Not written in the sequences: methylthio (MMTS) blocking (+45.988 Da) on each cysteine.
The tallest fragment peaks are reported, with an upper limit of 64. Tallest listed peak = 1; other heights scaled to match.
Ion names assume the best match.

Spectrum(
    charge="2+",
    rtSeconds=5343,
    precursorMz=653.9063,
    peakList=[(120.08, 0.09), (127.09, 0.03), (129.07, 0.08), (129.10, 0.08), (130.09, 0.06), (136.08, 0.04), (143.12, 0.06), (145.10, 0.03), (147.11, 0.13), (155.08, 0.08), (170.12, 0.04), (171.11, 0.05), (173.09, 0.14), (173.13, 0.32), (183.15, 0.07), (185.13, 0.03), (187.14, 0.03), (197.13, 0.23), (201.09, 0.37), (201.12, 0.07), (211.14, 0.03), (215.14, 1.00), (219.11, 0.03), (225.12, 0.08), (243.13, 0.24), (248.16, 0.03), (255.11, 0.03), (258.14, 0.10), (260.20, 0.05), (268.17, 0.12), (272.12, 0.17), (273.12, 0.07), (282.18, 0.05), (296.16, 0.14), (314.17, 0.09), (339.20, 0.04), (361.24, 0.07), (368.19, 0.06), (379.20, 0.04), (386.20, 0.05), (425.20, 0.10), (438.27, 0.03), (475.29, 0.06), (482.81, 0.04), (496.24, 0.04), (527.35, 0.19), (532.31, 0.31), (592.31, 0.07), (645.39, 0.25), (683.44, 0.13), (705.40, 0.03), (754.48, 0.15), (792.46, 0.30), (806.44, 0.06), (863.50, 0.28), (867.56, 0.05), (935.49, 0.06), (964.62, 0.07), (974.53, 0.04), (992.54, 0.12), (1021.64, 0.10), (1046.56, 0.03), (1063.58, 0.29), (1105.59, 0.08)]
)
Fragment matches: 147.11 is y1 +K, 527.35 is y5, 683.44 is y7 +GV, 754.48 is y8 +A, 867.56 is y9 +L, 964.62 is y10 +P, 482.81 is y10(2+), 1021.64 is y11 +G, 173.09 is b2 +AT, 129.10 is y1-H2O, 130.09 is y1-NH3, 155.08 is b2-H2O, 268.17 is b3-H2O, 145.10 is a2, 645.39 is parent-NH3(2+), 282.18 is int(PLA), 339.20 is int(GPLA), 438.27 is int(PLAGV)
Best candidate: ATIGPLAGVPIAVK [firm, 99%]
Chemical formula: C61H107N15O16; Precursor error: -3.0 ppm; Explained intensity: 23%; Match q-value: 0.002; Species: Marchantia polymorpha; Order not fixed by the main ion series: A1-T2, G8-V9, P10-V13
Probably co-isolated: EIAEAFLGNTIK (2+), giving 243.13 is b2, 260.20 is y2, 314.17 is b3, 361.24 is y3, 475.29 is y4, 532.31 is y5, 792.46 is y7, 863.50 is y8, 992.54 is y9, 1063.58 is y10

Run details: The sample was sourced from Marchantia polymorpha. Protease for the digest: trypsin. The instrument in this experiment was Orbitrap Exploris 480; ions were fragmented by HCD.